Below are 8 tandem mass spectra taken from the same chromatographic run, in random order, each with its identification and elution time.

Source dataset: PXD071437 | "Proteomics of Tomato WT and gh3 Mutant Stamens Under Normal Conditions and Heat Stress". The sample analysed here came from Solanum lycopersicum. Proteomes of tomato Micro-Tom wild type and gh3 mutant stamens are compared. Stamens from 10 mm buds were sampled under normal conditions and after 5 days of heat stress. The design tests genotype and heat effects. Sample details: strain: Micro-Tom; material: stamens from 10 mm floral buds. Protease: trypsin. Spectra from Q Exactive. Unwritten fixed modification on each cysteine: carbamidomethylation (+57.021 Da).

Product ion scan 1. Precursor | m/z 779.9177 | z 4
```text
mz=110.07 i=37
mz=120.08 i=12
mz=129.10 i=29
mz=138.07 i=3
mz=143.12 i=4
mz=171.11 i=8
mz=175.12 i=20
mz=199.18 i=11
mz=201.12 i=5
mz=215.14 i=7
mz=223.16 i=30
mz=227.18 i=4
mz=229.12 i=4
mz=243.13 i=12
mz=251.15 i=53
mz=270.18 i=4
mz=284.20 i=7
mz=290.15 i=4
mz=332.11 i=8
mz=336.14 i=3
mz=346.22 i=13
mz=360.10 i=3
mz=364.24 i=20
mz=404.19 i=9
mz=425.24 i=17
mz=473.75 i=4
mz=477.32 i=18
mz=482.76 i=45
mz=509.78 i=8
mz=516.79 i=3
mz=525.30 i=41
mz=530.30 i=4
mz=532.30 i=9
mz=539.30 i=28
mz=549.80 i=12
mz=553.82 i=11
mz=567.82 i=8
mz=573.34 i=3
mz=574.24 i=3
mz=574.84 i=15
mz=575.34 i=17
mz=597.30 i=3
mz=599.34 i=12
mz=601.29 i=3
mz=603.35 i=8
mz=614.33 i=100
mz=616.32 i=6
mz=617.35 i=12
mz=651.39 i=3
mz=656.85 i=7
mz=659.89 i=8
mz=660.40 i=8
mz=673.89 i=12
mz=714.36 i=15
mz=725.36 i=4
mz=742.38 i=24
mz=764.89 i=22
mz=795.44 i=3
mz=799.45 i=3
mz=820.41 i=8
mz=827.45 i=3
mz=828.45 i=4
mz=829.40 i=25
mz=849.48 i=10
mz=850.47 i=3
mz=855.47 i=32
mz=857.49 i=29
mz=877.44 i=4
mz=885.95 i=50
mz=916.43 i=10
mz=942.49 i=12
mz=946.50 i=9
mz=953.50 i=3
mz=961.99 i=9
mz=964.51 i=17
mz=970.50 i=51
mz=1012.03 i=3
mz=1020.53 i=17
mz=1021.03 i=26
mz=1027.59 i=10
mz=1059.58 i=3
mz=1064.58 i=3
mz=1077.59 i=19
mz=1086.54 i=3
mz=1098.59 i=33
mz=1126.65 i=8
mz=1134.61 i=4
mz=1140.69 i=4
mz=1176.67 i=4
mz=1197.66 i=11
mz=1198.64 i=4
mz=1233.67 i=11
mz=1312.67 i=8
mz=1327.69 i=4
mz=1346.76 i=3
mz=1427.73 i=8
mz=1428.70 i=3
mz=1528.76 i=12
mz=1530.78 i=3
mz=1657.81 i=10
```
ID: HLILKEDDIVGILETDDVKDLQPLNDR (confidence 99%)
Peak labels: 110.07 = Imm-H, 143.12 = int GI-28, 171.11 = int GI, 175.12 = y1, 199.18 = int LI-28, 201.12 = int DI-28, 215.14 = int LE-28, 223.16 = a2, 227.18 = int LI, 229.12 = int DI, 243.13 = int LE, 251.15 = b2, 270.18 = int IVG, 284.20 = int GIL, 290.15 = y2, 332.11 = int TDD, 346.22 = b3-18, 360.10 = int EDD, 364.24 = b3, 404.19 = y3, 425.24 = b7^2, 473.75 = b8-18^2, 477.32 = b4, 482.76 = b8^2, 530.30 = b14^3, 539.30 = b9^2, 549.80 = y9^2, 597.30 = y5-17, 599.34 = y10^2, 614.33 = y5, 617.35 = b11^2, 656.85 = y11^2, 673.89 = b12^2, 714.36 = y12^2, 725.36 = y6-17, 742.38 = y6, 764.89 = y13^2, 820.41 = y14-18^2, 829.40 = y14^2, 849.48 = b7, 855.47 = y7, 877.44 = y15-17^2, 885.95 = y15^2, 942.49 = y16^2, 946.50 = b8-18, 961.99 = y17-18^2, 964.51 = b8, 970.50 = y8, 1012.03 = y18-17^2, 1020.53 = y18^2, 1021.03 = y18^2 isotope, 1059.58 = b9-18, 1077.59 = b9, 1098.59 = y9, 1176.67 = b10, 1197.66 = y10, 1233.67 = b11, 1312.67 = y11, 1346.76 = b12, 1427.73 = y12, 1528.76 = y13, 1657.81 = y14
RT (min): 89.6

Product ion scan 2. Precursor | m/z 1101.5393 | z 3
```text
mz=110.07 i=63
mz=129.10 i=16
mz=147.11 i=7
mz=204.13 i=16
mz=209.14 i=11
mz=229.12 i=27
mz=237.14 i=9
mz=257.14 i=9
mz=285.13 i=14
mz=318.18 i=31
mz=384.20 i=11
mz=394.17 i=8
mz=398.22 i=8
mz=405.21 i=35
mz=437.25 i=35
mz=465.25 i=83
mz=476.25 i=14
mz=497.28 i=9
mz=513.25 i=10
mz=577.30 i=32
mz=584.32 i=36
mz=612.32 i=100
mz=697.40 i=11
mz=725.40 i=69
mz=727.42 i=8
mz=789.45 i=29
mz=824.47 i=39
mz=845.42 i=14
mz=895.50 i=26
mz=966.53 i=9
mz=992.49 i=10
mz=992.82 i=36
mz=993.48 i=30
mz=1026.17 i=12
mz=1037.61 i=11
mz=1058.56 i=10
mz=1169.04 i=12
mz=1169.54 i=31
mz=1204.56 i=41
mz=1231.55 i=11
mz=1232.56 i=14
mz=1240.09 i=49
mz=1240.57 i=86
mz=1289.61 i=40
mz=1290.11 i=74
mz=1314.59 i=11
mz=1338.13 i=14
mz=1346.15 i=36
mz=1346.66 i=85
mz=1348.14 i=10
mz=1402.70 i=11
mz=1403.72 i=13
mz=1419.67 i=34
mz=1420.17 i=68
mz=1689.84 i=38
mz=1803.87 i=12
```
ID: VEVHFIVAACENMISAEGMRPGDIVTASNGK (confidence 99%)
Peak labels: 110.07 = Imm-H, 129.10 = y1-18, 147.11 = y1, 204.13 = y2, 209.14 = int VH-28, 229.12 = b2, 237.14 = int VH, 257.14 = int HF-28, 285.13 = int HF, 318.18 = y3, 384.20 = int VHF, 398.22 = int HFI, 405.21 = y4, 437.25 = a4, 465.25 = b4, 476.25 = y5, 497.28 = int VHFI, 513.25 = int EVHF, 577.30 = y6, 584.32 = a5, 612.32 = b5, 697.40 = a6, 725.40 = b6, 789.45 = y8, 824.47 = b7, 845.42 = y17^2, 895.50 = b8, 966.53 = b9, 1058.56 = y11, 1169.04 = y22^2, 1169.54 = y22^2 isotope, 1204.56 = y23^2, 1231.55 = y24-17^2, 1240.09 = y24^2, 1289.61 = y25^2, 1290.11 = y25^2 isotope, 1346.15 = y26^2, 1346.66 = y26^2 isotope, 1402.70 = y14, 1419.67 = y27^2, 1420.17 = y27^2 isotope, 1689.84 = y17
RT (min): 84.5

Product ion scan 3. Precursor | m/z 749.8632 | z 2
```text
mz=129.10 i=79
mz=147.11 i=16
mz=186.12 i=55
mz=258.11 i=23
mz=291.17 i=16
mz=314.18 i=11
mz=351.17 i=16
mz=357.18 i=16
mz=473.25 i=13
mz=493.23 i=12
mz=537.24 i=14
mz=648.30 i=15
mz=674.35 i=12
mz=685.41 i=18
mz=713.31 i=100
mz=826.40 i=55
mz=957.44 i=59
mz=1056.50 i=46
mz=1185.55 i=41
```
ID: GKQEVMIGYSDSGK (confidence 99%)
Peak labels: 129.10 = y1-18, 147.11 = y1, 186.12 = b2, 258.11 = int QE, 291.17 = y3, 314.18 = b3, 357.18 = int QEV, 493.23 = y5, 648.30 = b12^2, 713.31 = y7, 826.40 = y8, 957.44 = y9, 1056.50 = y10, 1185.55 = y11
RT (min): 39.1

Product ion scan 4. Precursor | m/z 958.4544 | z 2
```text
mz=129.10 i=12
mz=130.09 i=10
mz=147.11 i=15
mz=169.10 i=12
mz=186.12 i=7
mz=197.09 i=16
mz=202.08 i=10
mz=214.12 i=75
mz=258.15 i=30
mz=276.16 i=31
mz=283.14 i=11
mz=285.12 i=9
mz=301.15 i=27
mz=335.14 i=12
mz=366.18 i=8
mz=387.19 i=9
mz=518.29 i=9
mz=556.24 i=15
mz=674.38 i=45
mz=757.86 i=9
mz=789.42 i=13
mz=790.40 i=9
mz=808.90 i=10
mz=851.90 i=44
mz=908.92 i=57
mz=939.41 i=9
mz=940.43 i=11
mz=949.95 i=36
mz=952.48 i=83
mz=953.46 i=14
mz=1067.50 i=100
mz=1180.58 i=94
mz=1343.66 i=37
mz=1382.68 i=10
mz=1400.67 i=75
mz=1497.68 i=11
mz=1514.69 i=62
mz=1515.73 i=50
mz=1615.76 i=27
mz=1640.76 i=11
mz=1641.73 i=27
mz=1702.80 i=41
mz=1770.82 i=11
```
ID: VNSTNGYIDYDRLEEK (confidence 99%)
Peak labels: 129.10 = y1-18, 130.09 = y1-17, 147.11 = y1, 186.12 = a2, 197.09 = b2-17, 202.08 = int NS, 214.12 = b2, 258.15 = y2-18, 276.16 = y2, 283.14 = b3-18, 301.15 = b3, 335.14 = int NGY, 387.19 = y3-18, 518.29 = y4, 556.24 = b6-17, 674.38 = y5, 757.86 = y12^2, 789.42 = y6, 851.90 = y14^2, 908.92 = y15^2, 949.95 = parent-17^2, 952.48 = y7, 1067.50 = y8, 1180.58 = y9, 1343.66 = y10, 1382.68 = y11-18, 1400.67 = y11, 1497.68 = y12-17, 1615.76 = y13, 1640.76 = b14, 1702.80 = y14
RT (min): 53.0

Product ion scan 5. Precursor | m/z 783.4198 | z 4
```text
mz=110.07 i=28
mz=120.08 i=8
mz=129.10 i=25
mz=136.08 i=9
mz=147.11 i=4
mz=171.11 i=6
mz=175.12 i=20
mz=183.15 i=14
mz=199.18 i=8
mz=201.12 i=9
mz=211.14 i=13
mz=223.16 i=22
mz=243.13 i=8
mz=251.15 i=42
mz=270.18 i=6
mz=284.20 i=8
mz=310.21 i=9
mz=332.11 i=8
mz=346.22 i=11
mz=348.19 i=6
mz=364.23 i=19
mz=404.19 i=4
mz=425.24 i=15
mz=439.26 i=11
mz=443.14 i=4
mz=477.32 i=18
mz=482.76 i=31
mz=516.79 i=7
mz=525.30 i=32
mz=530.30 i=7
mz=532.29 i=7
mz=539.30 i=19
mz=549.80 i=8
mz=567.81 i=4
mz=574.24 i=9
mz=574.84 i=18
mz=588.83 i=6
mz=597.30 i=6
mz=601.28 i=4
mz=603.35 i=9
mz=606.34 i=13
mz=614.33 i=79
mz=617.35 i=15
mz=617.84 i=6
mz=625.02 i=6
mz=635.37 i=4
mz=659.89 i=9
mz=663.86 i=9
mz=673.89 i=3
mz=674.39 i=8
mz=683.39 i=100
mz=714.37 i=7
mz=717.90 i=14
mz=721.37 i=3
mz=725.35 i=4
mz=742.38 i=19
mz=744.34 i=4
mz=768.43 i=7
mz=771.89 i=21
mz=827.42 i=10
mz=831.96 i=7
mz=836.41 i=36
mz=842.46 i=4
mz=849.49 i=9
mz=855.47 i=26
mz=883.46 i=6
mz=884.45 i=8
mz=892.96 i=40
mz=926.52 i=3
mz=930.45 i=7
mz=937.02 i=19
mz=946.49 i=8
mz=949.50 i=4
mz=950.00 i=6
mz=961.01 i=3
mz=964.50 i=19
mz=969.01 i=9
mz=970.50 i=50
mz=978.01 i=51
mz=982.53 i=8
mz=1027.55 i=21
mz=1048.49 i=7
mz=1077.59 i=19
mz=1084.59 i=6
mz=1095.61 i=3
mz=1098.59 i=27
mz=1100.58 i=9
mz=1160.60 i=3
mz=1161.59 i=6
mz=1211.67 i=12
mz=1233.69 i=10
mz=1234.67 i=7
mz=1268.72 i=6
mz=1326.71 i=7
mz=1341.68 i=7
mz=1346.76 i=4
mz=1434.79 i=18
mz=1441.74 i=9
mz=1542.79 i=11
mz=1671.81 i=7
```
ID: HLILKEDDIVGILETDDIKDLQPLNDR (confidence 99%)
Peak labels: 110.07 = Imm-H, 171.11 = int GI, 175.12 = y1, 183.15 = int PL-28, 211.14 = int PL, 223.16 = a2, 243.13 = int LE, 251.15 = b2, 270.18 = int IVG, 284.20 = int GIL, 332.11 = int TDD, 346.22 = b3-18, 364.23 = b3, 404.19 = y3, 425.24 = b7^2, 477.32 = b4, 482.76 = b8^2, 530.30 = b14^3, 539.30 = b9^2, 549.80 = y9^2, 588.83 = b10^2, 597.30 = y5-17, 606.34 = y10^2, 614.33 = y5, 617.35 = b11^2, 663.86 = y11^2, 673.89 = b12^2, 721.37 = y12^2, 725.35 = y6-17, 742.38 = y6, 771.89 = y13^2, 827.42 = y14-18^2, 836.41 = y14^2, 849.49 = b7, 855.47 = y7, 884.45 = y15-17^2, 892.96 = y15^2, 946.49 = b8-18, 949.50 = y16^2, 950.00 = y16^2 isotope, 964.50 = b8, 969.01 = y17-18^2, 970.50 = y8, 978.01 = y17^2, 1027.55 = y18^2, 1077.59 = b9, 1098.59 = y9, 1211.67 = y10, 1233.69 = b11, 1326.71 = y11, 1346.76 = b12, 1441.74 = y12, 1542.79 = y13, 1671.81 = y14
RT (min): 92.7

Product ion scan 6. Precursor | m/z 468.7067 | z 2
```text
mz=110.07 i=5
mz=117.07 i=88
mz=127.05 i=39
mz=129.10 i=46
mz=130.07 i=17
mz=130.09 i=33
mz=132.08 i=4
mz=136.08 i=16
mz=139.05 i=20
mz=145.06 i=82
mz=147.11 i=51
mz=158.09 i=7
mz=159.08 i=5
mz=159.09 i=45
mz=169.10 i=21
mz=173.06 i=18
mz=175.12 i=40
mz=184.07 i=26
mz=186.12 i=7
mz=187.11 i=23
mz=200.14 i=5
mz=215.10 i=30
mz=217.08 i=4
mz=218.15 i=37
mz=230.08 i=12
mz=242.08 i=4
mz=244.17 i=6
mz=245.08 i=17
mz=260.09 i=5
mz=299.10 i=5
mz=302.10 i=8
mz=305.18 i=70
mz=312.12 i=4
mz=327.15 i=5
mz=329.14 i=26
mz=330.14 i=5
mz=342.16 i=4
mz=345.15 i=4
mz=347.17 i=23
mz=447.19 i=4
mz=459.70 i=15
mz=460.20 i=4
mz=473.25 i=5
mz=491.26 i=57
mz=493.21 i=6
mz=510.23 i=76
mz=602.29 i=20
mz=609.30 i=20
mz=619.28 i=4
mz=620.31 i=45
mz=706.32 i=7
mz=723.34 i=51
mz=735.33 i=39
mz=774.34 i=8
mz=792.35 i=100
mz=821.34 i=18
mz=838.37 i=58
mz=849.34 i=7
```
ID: GSGDEWSAK (confidence 99%)
Peak labels: 117.07 = a2, 127.05 = b2-18, 129.10 = y1-18, 130.09 = y1-17, 145.06 = b2, 147.11 = y1, 159.09 = Imm-W, 173.06 = int GD, 184.07 = b3-18, 200.14 = y2-18, 217.08 = int DE-28, 218.15 = y2, 242.08 = int SGD-18, 245.08 = int DE, 260.09 = int SGD, 299.10 = b4-18, 302.10 = int GDE, 305.18 = y3, 459.70 = parent-18^2, 460.20 = parent-17^2, 473.25 = y4-18, 491.26 = y4, 602.29 = y5-18, 620.31 = y5, 735.33 = y6, 774.34 = y7-18, 792.35 = y7
Looks chimeric with: VDNVYGDR, charge 2, m/z 469.22; its peaks: 175.12 = y1, 215.10 = b2, 329.14 = b3, 347.17 = y3, 510.23 = y4, 609.30 = y5, 723.34 = y6, 838.37 = y7
RT (min): 26.8

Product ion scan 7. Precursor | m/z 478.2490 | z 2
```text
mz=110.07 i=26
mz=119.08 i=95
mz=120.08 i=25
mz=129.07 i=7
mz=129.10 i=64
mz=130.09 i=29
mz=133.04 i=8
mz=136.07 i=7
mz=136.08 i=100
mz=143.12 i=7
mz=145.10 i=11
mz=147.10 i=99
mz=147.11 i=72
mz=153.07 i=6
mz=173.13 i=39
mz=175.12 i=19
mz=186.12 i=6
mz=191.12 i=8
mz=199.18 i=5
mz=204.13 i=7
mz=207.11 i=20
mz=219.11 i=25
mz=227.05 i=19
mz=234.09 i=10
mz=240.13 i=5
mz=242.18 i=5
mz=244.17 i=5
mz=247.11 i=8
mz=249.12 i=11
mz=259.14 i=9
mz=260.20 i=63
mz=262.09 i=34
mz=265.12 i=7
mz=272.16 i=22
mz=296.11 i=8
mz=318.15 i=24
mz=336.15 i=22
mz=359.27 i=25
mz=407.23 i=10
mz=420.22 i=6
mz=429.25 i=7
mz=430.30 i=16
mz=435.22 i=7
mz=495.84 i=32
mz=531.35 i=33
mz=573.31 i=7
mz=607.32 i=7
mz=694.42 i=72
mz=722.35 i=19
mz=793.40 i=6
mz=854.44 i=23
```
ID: TCYTAVLK (confidence 99%)
Peak labels: 129.10 = y1-18, 130.09 = y1-17, 133.04 = Imm-C(cam), 136.08 = Imm-Y, 147.11 = y1, 234.09 = a2, 242.18 = y2-18, 260.20 = y2, 262.09 = b2, 272.16 = int TAV, 318.15 = int YTA-18, 336.15 = int YTA, 359.27 = y3, 430.30 = y4, 435.22 = int YTAV, 531.35 = y5, 694.42 = y6, 854.44 = y7
RT (min): 45.6

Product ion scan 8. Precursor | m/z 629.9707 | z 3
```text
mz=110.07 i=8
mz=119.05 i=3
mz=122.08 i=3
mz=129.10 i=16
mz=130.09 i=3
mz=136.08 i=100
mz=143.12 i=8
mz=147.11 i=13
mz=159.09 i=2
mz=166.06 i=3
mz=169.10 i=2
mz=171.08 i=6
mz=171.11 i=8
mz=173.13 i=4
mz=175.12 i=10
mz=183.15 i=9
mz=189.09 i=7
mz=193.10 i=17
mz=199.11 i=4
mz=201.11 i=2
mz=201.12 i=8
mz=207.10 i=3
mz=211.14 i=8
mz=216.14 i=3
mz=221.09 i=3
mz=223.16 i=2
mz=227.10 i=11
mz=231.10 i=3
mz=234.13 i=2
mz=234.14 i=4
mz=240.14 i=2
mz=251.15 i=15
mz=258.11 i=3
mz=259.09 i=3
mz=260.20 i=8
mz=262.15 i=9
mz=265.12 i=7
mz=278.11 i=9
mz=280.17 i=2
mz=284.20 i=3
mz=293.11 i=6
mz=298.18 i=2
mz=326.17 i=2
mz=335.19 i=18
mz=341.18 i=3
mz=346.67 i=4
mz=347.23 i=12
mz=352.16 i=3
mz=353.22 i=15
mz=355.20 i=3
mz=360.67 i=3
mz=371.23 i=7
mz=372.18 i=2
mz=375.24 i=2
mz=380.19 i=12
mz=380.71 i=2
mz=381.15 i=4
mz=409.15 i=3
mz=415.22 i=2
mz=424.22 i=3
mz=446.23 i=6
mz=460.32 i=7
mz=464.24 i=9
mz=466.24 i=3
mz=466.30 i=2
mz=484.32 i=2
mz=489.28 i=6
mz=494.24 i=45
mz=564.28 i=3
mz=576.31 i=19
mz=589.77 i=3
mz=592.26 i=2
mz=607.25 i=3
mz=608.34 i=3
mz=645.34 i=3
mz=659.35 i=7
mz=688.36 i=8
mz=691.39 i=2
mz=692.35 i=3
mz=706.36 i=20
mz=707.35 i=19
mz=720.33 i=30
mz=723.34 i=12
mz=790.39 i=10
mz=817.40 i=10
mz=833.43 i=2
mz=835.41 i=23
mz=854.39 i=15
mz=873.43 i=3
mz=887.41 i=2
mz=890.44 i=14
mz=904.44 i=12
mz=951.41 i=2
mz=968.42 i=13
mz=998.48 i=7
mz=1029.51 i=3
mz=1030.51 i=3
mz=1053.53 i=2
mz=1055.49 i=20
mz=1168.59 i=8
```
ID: IHENPELGYEELETSK (confidence 99%)
Peak labels: 110.07 = Imm-H, 129.10 = y1-18, 130.09 = y1-17, 136.08 = Imm-Y, 143.12 = int LG-28, 147.11 = y1, 171.08 = int TS-18, 171.11 = int LG, 189.09 = int TS, 193.10 = int GY-28, 199.11 = int PE-28, 216.14 = y2-18, 221.09 = int GY, 223.16 = a2, 227.10 = int PE, 231.10 = int ET, 234.14 = y2, 251.15 = b2, 259.09 = int EE, 265.12 = int YE-28, 293.11 = int YE, 335.19 = y3, 352.16 = b6-17^2, 360.67 = b6^2, 372.18 = int EEL, 380.19 = b3, 381.15 = int HEN, 446.23 = y4-18, 464.24 = y4, 466.24 = a4, 494.24 = b4, 688.36 = y6-18, 706.36 = y6, 720.33 = b6, 817.40 = y7-18, 833.43 = b7, 835.41 = y7, 890.44 = b8, 998.48 = y8, 1055.49 = y9, 1168.59 = y10
RT (min): 53.8